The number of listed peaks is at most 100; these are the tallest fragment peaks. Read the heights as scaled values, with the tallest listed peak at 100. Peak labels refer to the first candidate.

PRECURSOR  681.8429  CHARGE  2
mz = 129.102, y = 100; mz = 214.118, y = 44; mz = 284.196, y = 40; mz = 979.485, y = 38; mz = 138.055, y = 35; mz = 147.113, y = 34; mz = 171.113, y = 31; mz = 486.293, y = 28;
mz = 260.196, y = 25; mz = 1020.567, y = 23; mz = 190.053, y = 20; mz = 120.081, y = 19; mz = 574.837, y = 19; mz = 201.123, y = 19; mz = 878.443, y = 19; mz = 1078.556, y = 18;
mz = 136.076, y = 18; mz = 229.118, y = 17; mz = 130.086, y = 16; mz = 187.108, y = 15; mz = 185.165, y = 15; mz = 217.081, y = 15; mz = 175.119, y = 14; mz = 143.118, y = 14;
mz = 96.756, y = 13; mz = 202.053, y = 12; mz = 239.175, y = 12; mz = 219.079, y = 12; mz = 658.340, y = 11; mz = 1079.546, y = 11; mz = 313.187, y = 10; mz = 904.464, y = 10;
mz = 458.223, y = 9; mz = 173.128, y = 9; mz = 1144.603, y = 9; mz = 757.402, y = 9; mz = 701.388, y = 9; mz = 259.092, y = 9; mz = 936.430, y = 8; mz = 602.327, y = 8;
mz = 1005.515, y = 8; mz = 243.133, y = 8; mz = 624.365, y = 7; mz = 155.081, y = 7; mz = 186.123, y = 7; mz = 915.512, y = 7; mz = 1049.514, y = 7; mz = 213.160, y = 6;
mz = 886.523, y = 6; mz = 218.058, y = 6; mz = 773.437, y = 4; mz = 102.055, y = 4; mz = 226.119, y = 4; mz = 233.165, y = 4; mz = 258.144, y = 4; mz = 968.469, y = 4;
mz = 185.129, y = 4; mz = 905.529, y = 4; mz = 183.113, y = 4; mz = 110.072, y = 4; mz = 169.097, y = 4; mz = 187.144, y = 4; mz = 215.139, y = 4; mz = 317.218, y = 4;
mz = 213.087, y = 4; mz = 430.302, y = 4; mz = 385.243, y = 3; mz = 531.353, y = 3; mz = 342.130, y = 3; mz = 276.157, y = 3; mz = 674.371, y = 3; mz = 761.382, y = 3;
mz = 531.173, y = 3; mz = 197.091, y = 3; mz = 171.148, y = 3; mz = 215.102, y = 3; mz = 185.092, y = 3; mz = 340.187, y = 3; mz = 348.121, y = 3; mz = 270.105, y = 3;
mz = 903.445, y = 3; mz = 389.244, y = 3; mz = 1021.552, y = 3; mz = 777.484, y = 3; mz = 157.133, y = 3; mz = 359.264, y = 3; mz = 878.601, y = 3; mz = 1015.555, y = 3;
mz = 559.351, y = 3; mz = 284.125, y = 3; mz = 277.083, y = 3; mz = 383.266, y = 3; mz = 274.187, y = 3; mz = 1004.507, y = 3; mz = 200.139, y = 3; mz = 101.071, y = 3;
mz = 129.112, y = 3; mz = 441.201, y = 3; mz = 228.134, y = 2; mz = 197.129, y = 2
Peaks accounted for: y1-H2O at 129.102, y1 at 147.113, y4 at 486.293, immonium F at 120.081, a2 at 201.123, b2 at 229.118, y1-NH3 at 130.086, y6 at 658.340, y8 at 904.464, y7 at 757.402, y9 at 1005.515, immonium E at 102.055, y2-H2O at 258.144, y2 at 276.157, y3 at 389.244, b4-H2O at 441.201
Rank 1: LDETFVGDPLEK
Assignment confidence: confident
Competing matches: none in contention
Formula: C61H95N13O22; Calculated mass: 1361.6715 Da; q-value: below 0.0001; Order not shown by the fragments: L1-D2, G7-D8

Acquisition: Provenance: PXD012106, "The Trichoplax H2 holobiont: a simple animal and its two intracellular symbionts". Sample organism: Trichoplax sp. H2. The protease used was trypsin. The peptide ions were fragmented by HCD; the mass spectrometer was Q Exactive.